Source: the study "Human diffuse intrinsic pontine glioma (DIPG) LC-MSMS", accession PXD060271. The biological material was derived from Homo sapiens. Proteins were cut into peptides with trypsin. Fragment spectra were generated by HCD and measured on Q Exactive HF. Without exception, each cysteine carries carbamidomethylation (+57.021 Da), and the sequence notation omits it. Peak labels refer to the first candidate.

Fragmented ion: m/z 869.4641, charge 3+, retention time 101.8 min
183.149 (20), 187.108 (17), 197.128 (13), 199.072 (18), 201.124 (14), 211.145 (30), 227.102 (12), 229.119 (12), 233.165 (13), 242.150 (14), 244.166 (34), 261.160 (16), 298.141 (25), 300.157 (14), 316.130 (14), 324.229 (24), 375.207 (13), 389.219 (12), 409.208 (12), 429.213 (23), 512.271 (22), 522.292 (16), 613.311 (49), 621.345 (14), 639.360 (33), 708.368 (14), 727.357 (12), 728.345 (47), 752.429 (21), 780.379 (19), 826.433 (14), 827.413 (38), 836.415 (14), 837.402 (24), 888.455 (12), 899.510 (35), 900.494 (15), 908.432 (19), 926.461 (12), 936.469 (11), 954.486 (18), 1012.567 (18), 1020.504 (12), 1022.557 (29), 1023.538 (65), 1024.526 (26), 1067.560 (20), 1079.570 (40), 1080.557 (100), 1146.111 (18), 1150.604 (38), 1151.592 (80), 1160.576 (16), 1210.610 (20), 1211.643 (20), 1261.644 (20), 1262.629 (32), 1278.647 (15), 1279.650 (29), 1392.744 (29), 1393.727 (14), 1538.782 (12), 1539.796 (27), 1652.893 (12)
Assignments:
- y2, 244.166
- y3, 375.207
- y4, 512.271
- y5, 613.311
- y6, 728.345
- y7, 827.413
- y8, 926.461
- y9, 1023.538
- y10, 1080.557
- y11, 1151.592
- y12, 1279.650
- y13, 1392.744
- y14, 1539.796
- y15, 1652.893
- y20++, 1146.111
- b2, 187.108
- b6, 639.360
- b8, 954.486
- b9, 1067.560
- y12-H2O, 1261.644
- y12-NH3, 1262.629
- b3-H2O, 298.141
- b8-H2O, 936.469
- internal PL-CO, 183.149
- internal PV, 197.128
- internal PL, 211.145
- internal EP, 227.102
- internal LF-CO, 233.165
- internal LQ, 242.150
- internal LF, 261.160
- internal WE, 316.130
- internal PLL, 324.229
- internal FLQ, 389.219
- internal LWE, 429.213
Leading candidate: VSEPLLWELFLQAGPVVN[Deamidated]THMPK
Estimated probability: 0.95
Modified residues: deamidation on N18
Formula: C122H188N28O33S
Theoretical neutral mass: 2605.3614 Da
Error: +3.5 ppm
Matched intensity: 63%
Protein match: Splicing factor 3B subunit 4 (SF3B4, Q15427)
Position in protein: 24-46
Stretches of unproven order: V1-S2, P4-L6, W7-E8, P22-K23